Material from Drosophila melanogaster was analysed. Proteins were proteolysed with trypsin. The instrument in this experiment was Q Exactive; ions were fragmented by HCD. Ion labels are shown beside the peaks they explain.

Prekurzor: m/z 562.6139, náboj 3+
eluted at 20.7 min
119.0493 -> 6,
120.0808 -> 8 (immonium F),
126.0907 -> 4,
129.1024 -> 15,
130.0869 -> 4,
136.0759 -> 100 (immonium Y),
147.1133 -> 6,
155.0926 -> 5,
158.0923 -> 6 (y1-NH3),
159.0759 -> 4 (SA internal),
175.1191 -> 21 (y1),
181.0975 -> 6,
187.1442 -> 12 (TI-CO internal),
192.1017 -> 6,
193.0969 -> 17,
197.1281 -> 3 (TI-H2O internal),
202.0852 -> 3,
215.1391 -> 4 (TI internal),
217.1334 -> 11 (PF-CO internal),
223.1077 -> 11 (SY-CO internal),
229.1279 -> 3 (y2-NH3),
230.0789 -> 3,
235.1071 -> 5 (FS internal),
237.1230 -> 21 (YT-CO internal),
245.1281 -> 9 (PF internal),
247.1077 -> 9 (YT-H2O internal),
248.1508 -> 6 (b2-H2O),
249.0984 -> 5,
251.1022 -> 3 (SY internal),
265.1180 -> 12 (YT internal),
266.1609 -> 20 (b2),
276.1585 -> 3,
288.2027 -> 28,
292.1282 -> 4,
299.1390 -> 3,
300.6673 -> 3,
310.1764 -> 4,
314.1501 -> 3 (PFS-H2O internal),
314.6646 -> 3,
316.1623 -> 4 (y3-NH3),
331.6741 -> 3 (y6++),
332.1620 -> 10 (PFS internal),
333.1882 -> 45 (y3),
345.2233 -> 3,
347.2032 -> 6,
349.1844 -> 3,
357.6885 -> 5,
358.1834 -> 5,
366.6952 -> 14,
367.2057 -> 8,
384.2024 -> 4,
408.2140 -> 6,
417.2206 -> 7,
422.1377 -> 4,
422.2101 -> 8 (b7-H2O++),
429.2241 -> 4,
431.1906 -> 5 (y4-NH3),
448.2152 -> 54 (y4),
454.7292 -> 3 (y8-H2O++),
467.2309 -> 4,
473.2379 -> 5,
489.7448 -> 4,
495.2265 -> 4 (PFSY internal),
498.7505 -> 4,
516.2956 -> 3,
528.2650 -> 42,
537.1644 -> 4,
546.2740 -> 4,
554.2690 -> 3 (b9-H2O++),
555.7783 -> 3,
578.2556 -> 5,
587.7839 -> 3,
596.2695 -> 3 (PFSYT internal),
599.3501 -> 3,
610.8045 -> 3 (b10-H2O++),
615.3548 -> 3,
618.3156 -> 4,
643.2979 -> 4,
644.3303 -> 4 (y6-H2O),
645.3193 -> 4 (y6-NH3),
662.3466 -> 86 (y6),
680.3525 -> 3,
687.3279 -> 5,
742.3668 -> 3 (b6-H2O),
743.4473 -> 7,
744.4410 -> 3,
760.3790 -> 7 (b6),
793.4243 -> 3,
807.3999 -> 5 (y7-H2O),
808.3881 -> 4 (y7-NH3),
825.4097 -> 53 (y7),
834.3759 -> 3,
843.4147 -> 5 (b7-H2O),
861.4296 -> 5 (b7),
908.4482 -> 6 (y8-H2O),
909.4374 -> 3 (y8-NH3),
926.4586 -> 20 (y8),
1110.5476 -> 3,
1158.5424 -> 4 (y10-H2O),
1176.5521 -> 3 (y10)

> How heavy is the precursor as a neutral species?
Neutral mass: 1684.820 Da; formula: (m/z − 1.00728) × 3.

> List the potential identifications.
HKPFSYTYTIDSAR
Match confidence: 99%
Alternative assignments: none in contention

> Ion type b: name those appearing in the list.
b2, b6 and b7.

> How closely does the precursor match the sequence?
The theoretical value, m/z 562.6142, yields a relative error of -0.6 ppm.

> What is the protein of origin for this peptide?
Larval serum protein 1 alpha chain (Lsp1alpha, P11995), residues 594 to 607.

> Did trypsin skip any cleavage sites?
No.